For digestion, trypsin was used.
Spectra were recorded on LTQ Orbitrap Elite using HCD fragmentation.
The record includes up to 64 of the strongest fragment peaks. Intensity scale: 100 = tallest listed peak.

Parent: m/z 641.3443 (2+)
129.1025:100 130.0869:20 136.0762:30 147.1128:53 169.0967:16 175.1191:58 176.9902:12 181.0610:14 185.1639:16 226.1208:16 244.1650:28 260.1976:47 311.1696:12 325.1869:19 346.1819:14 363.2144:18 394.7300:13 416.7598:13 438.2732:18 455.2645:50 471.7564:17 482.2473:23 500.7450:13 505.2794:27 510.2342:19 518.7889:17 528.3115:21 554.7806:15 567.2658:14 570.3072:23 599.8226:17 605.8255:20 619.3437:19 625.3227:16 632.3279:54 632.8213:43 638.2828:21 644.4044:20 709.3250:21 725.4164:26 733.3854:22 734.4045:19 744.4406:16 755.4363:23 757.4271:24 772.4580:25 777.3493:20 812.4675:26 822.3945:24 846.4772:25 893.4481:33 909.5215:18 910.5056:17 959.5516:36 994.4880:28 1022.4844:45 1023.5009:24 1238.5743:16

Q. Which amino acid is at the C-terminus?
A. The residue is lysine (K).

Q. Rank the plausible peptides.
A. AATEHQALAELK [99%]

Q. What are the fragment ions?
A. 147.1128 y1 | 260.1976 y2 | 644.4044 y6 | 772.4580 y7 | 909.5215 y8 | 455.2645 y8++ | 570.3072 y10++ | 605.8255 y11++ | 510.2342 b5 | 638.2828 b6 | 709.3250 b7 | 822.3945 b8 | 893.4481 b9 | 1022.4844 b10 | 129.1025 y1-H2O | 130.0869 y1-NH3 | 755.4363 y7-NH3 | 226.1208 b3-H2O | 632.3279 parent-H2O++ | 632.8213 parent-NH3++

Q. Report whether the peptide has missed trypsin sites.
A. Count: 0.

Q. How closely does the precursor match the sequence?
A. The calculated m/z comes out at 641.3435, for an error of +1.2 ppm.

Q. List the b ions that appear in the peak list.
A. b5, b6, b7, b8, b9 and b10.